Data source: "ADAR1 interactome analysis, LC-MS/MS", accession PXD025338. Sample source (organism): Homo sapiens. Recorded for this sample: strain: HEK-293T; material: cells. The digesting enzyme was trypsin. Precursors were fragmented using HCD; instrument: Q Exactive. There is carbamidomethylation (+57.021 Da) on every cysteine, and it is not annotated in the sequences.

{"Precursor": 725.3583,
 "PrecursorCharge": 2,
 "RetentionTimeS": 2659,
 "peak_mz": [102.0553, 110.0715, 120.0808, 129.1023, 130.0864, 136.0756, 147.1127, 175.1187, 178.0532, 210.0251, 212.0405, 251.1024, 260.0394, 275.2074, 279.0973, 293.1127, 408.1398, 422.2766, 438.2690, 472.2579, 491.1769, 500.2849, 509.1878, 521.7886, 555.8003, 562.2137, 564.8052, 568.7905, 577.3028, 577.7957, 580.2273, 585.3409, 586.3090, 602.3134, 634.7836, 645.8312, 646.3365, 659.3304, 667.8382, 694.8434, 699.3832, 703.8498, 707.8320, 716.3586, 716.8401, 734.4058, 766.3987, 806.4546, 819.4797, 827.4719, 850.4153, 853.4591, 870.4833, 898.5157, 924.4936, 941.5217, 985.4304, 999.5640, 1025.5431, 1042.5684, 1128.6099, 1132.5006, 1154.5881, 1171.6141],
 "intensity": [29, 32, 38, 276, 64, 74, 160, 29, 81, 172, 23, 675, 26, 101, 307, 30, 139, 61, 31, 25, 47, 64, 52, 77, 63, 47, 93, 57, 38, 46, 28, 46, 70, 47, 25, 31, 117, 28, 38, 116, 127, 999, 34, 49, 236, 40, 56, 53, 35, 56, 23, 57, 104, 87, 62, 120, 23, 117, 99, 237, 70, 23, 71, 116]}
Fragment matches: 147.1127 y1 +K, 275.2074 y2 +K, 422.2766 y3 +F, 585.3409 y4 +Y, 699.3832 y5 +N, 870.4833 y6 +K(+43.01), 941.5217 y7 +A, 1042.5684 y8 +T, 521.7886 y8^2+, 1171.6141 y9 +E, 586.3090 y9^2+, 667.8382 y10^2+ +Y, 279.0973 b2 +DY, 408.1398 b3 +E, 509.1878 b4 +T, 580.2273 b5 +A, 129.1023 y1-H2O, 130.0864 y1-NH3, 853.4591 y6-NH3, 924.4936 y7-NH3, 1025.5431 y8-NH3, 1154.5881 y9-NH3, 577.3028 y9-H2O^2+, 577.7957 y9-NH3^2+, 659.3304 y10-NH3^2+, 491.1769 b4-H2O, 562.2137 b5-H2O, 251.1024 a2, 716.8401 prec-NH3^2+, 293.1127 int YE, 102.0553 imm. E, 120.0808 imm. F, 136.0756 imm. Y
Putative IDs:
* DYETAK(+43.01)NYFKK | 0.90
Elemental formula: C66H96N16O21; Precursor mass error: +5.8 ppm; Protein: Double-stranded RNA-specific adenosine deaminase (ADAR, P55265)